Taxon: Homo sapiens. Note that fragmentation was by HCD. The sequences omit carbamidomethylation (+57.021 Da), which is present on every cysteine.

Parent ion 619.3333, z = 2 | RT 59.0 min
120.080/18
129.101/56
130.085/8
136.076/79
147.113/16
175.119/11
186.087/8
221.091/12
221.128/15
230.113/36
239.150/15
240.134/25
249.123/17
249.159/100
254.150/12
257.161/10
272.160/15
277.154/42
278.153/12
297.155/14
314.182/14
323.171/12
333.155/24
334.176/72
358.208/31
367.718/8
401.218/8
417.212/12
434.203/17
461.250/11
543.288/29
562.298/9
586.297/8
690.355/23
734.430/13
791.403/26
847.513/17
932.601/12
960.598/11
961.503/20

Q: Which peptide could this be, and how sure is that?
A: IYGLTFGQKPN
Reliability: 99%

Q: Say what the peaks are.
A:
y2+	230.113
y3+	358.208
y5+	543.288
y6+	690.355
y7+	791.403
y9+	961.503
b2+	277.154
b3+	334.176
a2+	249.159
int GQ	186.087
int YG	221.091
int TF-CO	221.128
int TF	249.123
int GLT-H2O	254.150
int QK	257.161
int GLT	272.160
int GQK	314.182
int FGQ	333.155
int TFGQ	434.203
int FGQK	461.250
imm F	120.080
imm Y	136.076

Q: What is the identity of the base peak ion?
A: The ion at m/z 249.159 is a2+, corresponding to the first 2 residues (IY), charge 1+, minus CO.

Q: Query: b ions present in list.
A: b2 and b3.

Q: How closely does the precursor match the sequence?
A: We calculate m/z 619.3324, so the error is +1.4 ppm.